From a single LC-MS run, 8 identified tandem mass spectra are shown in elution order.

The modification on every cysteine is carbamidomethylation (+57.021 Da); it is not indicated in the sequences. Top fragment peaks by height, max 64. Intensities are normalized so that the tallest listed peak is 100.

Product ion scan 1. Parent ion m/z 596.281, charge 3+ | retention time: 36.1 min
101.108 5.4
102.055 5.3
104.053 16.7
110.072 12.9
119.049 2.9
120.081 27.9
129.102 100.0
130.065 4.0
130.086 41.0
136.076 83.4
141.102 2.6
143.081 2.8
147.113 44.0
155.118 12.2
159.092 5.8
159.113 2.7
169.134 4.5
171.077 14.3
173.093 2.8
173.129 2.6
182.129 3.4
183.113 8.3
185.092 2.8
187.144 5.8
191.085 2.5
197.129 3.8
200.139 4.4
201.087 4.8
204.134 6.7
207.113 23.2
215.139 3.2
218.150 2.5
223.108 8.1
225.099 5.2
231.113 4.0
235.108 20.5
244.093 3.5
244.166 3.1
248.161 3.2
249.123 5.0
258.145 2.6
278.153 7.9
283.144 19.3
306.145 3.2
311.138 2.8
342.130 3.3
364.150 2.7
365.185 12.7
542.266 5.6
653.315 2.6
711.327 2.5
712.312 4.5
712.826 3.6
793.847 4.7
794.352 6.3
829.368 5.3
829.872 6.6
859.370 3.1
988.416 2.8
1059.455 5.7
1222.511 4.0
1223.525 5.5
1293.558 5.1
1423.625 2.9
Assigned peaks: 147.11 -> y(1) +K; 278.15 -> y(2) +M; 365.19 -> y(3) +S; 1423.63 -> y(11); 712.31 -> y(11)++; 793.85 -> y(12)++ +Y; 829.37 -> y(13)++ +A; 200.14 -> b(2) +KA; 711.33 -> b(11)++; 129.10 -> y(1)-H2O; 130.09 -> y(1)-NH3; 1059.46 -> y(8)-NH3; 182.13 -> b(2)-H2O; 183.11 -> b(2)-NH3; 101.11 -> a(1); 173.09 -> int. AE-CO; 201.09 -> int. AE; 207.11 -> int. AY-CO; 235.11 -> int. AY; 283.14 -> int. FY-CO; 306.15 -> int. AYA; 311.14 -> int. FY; 364.15 -> int. YAE; 102.06 -> Imm-E; 104.05 -> Imm-M; 120.08 -> Imm-F; 136.08 -> Imm-Y; 794.35 -> y(12)++ isotope; 829.87 -> y(13)++ isotope
Match: KAYAEFYRNYDSMK at M+1 - 90%
Theoretical neutral mass: 1784.8192 Da

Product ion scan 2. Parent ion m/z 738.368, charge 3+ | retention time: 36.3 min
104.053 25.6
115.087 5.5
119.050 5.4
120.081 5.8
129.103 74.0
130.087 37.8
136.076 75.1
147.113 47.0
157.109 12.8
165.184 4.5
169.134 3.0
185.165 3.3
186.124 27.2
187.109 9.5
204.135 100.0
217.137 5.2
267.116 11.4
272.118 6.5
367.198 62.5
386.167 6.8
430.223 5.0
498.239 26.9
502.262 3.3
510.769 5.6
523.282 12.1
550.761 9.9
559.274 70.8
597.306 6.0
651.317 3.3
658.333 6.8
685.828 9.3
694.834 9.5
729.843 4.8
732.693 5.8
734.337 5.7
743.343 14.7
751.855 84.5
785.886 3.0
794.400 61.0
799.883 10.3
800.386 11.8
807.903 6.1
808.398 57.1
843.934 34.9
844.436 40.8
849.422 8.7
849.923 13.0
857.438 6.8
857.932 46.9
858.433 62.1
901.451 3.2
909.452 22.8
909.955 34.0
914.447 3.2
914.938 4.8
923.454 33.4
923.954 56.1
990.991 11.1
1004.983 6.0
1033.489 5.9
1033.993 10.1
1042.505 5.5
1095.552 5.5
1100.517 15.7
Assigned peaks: 147.11 -> y(1) +K; 204.14 -> y(2) +G; 367.20 -> y(3) +Y; 498.24 -> y(4) +M; 597.31 -> y(5) +V; 1095.55 -> y(10); 430.22 -> b(3) +RCI; 658.33 -> b(5) +EV; 651.32 -> b(11)++; 694.83 -> b(12)++ +S; 751.86 -> b(13)++ +N; 808.40 -> b(14)++ +I; 857.93 -> b(15)++ +V; 923.45 -> b(16)++ +M; 1004.98 -> b(17)++ +Y; 1033.49 -> b(18)++ +G; 129.10 -> y(1)-H2O; 130.09 -> y(1)-NH3; 186.12 -> y(2)-H2O; 187.11 -> y(2)-NH3; 1100.52 -> b(9)-NH3; 550.76 -> b(9)-NH3++; 685.83 -> b(12)-H2O++; 743.34 -> b(13)-NH3++; 799.88 -> b(14)-NH3++; 849.42 -> b(15)-NH3++; 914.45 -> b(16)-H2O++; 914.94 -> b(16)-NH3++; 386.17 -> int. PSSN; 104.05 -> Imm-M; 136.08 -> Imm-Y; 800.39 -> b(14)-NH3++ isotope; 849.92 -> b(15)-NH3++ isotope; 858.43 -> b(15)++ isotope; 923.95 -> b(16)++ isotope; 1033.99 -> b(18)++ isotope
Match: RCIEVTSRDPSSNIVMYGK at M+1 - 99%
Theoretical neutral mass: 2211.0776 Da

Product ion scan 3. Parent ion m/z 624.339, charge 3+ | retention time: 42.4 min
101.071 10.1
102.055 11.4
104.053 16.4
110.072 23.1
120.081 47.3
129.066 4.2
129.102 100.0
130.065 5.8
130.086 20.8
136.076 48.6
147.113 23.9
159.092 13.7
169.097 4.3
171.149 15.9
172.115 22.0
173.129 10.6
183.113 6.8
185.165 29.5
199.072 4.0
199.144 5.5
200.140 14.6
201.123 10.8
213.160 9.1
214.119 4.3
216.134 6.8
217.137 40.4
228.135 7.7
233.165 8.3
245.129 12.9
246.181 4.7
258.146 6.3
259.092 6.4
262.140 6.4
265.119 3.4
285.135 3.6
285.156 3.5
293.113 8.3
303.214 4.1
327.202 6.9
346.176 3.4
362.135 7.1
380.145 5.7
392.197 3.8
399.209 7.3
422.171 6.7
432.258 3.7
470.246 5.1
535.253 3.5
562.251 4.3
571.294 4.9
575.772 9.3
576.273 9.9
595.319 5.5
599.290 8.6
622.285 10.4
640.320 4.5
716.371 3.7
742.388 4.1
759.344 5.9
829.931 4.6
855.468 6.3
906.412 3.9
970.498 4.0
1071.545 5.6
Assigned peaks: 147.11 -> y(1) +K; 303.21 -> y(2) +R; 432.26 -> y(3) +E; 595.32 -> y(4) +Y; 742.39 -> y(5) +F; 855.47 -> y(6) +L; 970.50 -> y(7) +D; 1071.55 -> y(8) +T; 213.16 -> b(2) +IV; 327.20 -> b(3) +N; 129.10 -> y(1)-H2O; 130.09 -> y(1)-NH3; 185.17 -> a(2); 258.15 -> int. LGS; 285.16 -> int. NLG; 102.06 -> Imm-E; 120.08 -> Imm-F; 136.08 -> Imm-Y
Match: IVNLGSSKTDLFYERK at M+1 - 90% / IVN[+0.9840]LGSSKTDLFYERK - 5%
Theoretical neutral mass: 1868.9996 Da

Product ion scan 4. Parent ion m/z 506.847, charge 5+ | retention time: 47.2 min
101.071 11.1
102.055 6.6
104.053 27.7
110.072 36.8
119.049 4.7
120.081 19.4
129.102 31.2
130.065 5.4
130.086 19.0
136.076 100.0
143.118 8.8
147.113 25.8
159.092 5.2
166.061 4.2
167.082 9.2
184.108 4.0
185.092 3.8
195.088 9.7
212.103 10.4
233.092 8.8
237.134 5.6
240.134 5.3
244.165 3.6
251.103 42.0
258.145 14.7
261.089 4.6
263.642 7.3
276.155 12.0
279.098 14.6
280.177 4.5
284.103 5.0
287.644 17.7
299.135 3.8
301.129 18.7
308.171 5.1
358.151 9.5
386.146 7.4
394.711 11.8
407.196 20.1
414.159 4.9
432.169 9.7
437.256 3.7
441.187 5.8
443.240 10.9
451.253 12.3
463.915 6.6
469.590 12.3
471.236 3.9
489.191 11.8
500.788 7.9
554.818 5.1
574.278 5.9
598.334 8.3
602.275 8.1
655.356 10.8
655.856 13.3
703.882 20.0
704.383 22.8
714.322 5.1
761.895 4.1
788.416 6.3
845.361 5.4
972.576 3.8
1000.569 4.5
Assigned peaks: 147.11 -> y(1) +K; 276.16 -> y(2) +E; 407.20 -> y(3) +M; 554.82 -> y(9)++; 598.33 -> y(10)++ +S; 655.36 -> y(11)++ +N; 703.88 -> y(12)++ +P; 469.59 -> y(12)+++; 432.17 -> b(3) +MYH; 489.19 -> b(4) +G; 602.28 -> b(5) +I; 845.36 -> b(7) +QD; 129.10 -> y(1)-H2O; 130.09 -> y(1)-NH3; 258.15 -> y(2)-H2O; 414.16 -> b(3)-H2O; 574.28 -> a(5); 167.08 -> int. SP-H2O; 184.11 -> int. PN-CO; 185.09 -> int. SP; 195.09 -> int. HG; 212.10 -> int. PN; 237.13 -> int. VH; 251.10 -> int. DY-CO; 261.09 -> int. ME; 279.10 -> int. DY; 299.14 -> int. PNS; 301.13 -> int. YH; 308.17 -> int. HGI; 358.15 -> int. YHG; 471.24 -> int. YHGI; 101.07 -> Imm-Q; 102.06 -> Imm-E; 104.05 -> Imm-M; 110.07 -> Imm-H; 136.08 -> Imm-Y; 655.86 -> y(11)++ isotope; 704.38 -> y(12)++ isotope
Match: MYHGIQDYDPNSPRVHLVMEK at M+1 - 99%
Theoretical neutral mass: 2528.1940 Da

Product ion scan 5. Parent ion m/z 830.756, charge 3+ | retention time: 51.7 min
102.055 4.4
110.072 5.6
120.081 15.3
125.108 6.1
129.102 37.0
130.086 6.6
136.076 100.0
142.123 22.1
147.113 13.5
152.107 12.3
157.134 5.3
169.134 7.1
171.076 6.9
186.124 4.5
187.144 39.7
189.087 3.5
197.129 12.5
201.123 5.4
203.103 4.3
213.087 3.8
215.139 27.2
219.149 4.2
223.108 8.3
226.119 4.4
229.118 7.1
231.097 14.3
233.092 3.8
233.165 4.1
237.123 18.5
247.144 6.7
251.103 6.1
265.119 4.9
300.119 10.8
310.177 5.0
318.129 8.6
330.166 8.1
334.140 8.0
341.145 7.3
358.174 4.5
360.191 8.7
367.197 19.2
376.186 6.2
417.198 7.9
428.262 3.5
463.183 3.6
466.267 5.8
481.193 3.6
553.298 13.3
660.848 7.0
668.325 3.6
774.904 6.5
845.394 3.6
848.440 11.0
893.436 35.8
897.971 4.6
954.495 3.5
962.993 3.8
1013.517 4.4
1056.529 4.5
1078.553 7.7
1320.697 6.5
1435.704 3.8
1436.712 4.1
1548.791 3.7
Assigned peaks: 147.11 -> y(1) +K; 310.18 -> y(2) +Y; 367.20 -> y(3) +G; 466.27 -> y(4) +V; 553.30 -> y(5) +S; 668.33 -> y(6) +D; 893.44 -> y(8) +PQ; 1078.55 -> y(10) +GK; 1320.70 -> y(13) +GGK; 660.85 -> y(13)++; 1548.79 -> y(15) +LD; 774.90 -> y(15)++; 848.44 -> y(16)++ +F; 897.97 -> y(17)++ +V; 1056.53 -> y(20)++ +STE; 215.14 -> b(2) +LT; 129.10 -> y(1)-H2O; 130.09 -> y(1)-NH3; 197.13 -> b(2)-H2O; 360.19 -> b(3)-H2O; 187.14 -> a(2); 171.08 -> int. ST-H2O; 186.12 -> int. GK; 189.09 -> int. ST; 201.12 -> int. EV-CO; 203.10 -> int. TE-CO; 213.09 -> int. TE-H2O; 219.15 -> int. VF-CO; 223.11 -> int. YS-CO; 226.12 -> int. PQ; 229.12 -> int. EV; 231.10 -> int. TE; 233.09 -> int. YS-H2O; 237.12 -> int. TY-CO; 247.14 -> int. VF; 251.10 -> int. YS; 265.12 -> int. TY; 300.12 -> int. STE-H2O; 318.13 -> int. STE; 330.17 -> int. TEV; 341.15 -> int. PQD; 358.17 -> int. DGGK; 376.19 -> int. EVF; 417.20 -> int. STEV; 481.19 -> int. YSTE; 102.06 -> Imm-E; 120.08 -> Imm-F; 136.08 -> Imm-Y
Match: LTYSTEVFLDGGKGKPQDSVGYK at M+1 - 99%
Theoretical neutral mass: 2488.2486 Da

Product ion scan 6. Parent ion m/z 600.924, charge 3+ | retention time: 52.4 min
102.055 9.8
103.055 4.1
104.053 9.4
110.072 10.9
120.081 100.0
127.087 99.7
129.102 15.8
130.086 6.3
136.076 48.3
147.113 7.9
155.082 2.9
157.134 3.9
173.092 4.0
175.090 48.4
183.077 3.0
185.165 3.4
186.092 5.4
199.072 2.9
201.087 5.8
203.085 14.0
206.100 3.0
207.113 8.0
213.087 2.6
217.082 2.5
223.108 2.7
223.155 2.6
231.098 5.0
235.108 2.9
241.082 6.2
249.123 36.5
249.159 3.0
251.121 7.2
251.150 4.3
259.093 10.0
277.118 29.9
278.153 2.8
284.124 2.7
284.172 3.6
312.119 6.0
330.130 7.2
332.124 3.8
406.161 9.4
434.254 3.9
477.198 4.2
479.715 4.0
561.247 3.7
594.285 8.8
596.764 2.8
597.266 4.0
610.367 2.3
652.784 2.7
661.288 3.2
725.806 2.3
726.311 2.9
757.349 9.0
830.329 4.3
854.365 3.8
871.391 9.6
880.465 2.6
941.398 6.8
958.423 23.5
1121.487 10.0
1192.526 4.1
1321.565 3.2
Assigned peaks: 147.11 -> y(1) +K; 278.15 -> y(2) +M; 434.25 -> y(3) +R; 594.29 -> y(4) +C; 757.35 -> y(5) +Y; 871.39 -> y(6) +N; 958.42 -> y(7) +S; 479.72 -> y(7)++; 1121.49 -> y(8) +Y; 561.25 -> y(8)++; 1192.53 -> y(9) +A; 596.76 -> y(9)++; 1321.57 -> y(10) +E; 661.29 -> y(10)++; 725.81 -> y(11)++ +E; 203.09 -> b(2) +AM; 129.10 -> y(1)-H2O; 130.09 -> y(1)-NH3; 854.37 -> y(6)-NH3; 941.40 -> y(7)-NH3; 175.09 -> a(2); 173.09 -> int. EA-CO; 183.08 -> int. EA-H2O; 201.09 -> int. EA; 207.11 -> int. AY-CO; 231.10 -> int. EE-CO; 235.11 -> int. AY; 241.08 -> int. EE-H2O; 249.12 -> int. FE-CO; 259.09 -> int. EE; 277.12 -> int. FE; 312.12 -> int. EEA-H2O; 330.13 -> int. EEA; 406.16 -> int. FEE; 477.20 -> int. FEEA; 102.06 -> Imm-E; 104.05 -> Imm-M; 120.08 -> Imm-F; 136.08 -> Imm-Y; 597.27 -> y(9)++ isotope; 726.31 -> y(11)++ isotope
Match: AMFEEAYSNYCRMK at M+1 - 99%
Theoretical neutral mass: 1798.7477 Da

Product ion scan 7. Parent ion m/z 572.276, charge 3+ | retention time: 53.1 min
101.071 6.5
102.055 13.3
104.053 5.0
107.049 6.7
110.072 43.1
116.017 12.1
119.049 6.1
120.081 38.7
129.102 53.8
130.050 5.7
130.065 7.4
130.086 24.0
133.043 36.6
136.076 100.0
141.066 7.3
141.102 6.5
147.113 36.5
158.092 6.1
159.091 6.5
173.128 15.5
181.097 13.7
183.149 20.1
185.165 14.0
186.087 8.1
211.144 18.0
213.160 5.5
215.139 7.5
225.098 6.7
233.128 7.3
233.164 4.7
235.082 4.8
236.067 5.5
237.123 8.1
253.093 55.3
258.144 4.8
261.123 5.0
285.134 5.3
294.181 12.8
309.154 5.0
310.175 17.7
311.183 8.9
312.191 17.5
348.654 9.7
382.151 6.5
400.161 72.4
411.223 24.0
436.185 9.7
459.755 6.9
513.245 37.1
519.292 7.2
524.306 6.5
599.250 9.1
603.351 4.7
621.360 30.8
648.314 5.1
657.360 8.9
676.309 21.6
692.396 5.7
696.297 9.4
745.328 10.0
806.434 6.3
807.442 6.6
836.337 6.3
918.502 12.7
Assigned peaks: 147.11 -> y(1) +K; 310.18 -> y(2) +Y; 411.22 -> y(3) +T; 524.31 -> y(4) +L; 621.36 -> y(5) +P; 311.18 -> y(5)++; 692.40 -> y(6) +A; 806.43 -> y(7) +N; 253.09 -> b(2) +DH; 400.16 -> b(3) +F; 513.25 -> b(4) +L; 676.31 -> b(5) +Y; 836.34 -> b(6) +C; 129.10 -> y(1)-H2O; 130.09 -> y(1)-NH3; 603.35 -> y(5)-H2O; 235.08 -> b(2)-H2O; 382.15 -> b(3)-H2O; 225.10 -> a(2); 648.31 -> a(5); 158.09 -> int. AN-CO; 183.15 -> int. PL-CO; 186.09 -> int. AN; 211.14 -> int. PL; 215.14 -> int. LT; 285.13 -> int. HF; 294.18 -> int. PLT-H2O; 312.19 -> int. PLT; 110.07 -> Imm-H; 120.08 -> Imm-F; 133.04 -> Imm-C(cam); 136.08 -> Imm-Y; 807.44 -> y(7) isotope
Match: DHFLYCANAPLTYK at M+2 - 99%
Theoretical neutral mass: 1711.8028 Da

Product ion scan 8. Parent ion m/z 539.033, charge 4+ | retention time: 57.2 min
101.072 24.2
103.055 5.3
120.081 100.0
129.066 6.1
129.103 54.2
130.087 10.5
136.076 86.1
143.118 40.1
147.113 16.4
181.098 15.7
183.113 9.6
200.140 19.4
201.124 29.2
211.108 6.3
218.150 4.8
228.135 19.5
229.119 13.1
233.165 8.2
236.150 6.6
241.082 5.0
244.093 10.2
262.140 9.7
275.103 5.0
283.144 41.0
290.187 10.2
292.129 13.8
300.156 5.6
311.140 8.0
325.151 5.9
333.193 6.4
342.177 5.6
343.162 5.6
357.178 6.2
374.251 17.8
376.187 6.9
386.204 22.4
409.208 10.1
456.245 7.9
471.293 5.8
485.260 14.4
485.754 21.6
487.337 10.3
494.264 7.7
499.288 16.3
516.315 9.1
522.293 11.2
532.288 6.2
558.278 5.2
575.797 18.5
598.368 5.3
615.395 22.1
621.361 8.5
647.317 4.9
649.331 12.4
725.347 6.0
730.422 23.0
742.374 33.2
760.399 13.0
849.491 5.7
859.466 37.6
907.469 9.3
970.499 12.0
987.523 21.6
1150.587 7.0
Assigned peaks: 147.11 -> y(1) +K; 218.15 -> y(2) +A; 374.25 -> y(3) +R; 487.34 -> y(4) +I; 615.40 -> y(5) +Q; 730.42 -> y(6) +D; 859.47 -> y(7) +E; 987.52 -> y(8) +Q; 494.26 -> y(8)++; 1150.59 -> y(9) +Y; 575.80 -> y(9)++; 649.33 -> y(10)++ +F; 200.14 -> b(2) +AK; 386.20 -> b(4) +AD; 499.29 -> b(5) +I; 742.37 -> b(7) +QD; 129.10 -> y(1)-H2O; 130.09 -> y(1)-NH3; 201.12 -> y(2)-NH3; 598.37 -> y(5)-NH3; 970.50 -> y(8)-NH3; 485.26 -> y(8)-H2O++; 485.75 -> y(8)-NH3++; 183.11 -> b(2)-NH3; 725.35 -> b(7)-NH3; 471.29 -> a(5); 229.12 -> int. DI; 244.09 -> int. QD; 283.14 -> int. FY-CO; 292.13 -> int. YQ; 300.16 -> int. ADI; 311.14 -> int. FY; 357.18 -> int. DIQ; 376.19 -> int. DIF; 101.07 -> Imm-Q; 120.08 -> Imm-F; 136.08 -> Imm-Y
Match: AKADIQDIFYQEDQIRAK at M+1 - 99%
Theoretical neutral mass: 2151.0960 Da

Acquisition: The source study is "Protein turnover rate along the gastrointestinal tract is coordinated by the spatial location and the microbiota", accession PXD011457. Source species: Mus musculus. Sample details: fraction: SAX fraction pH 3. Protein digestion was performed with trypsin. Tandem mass spectra were obtained by HCD.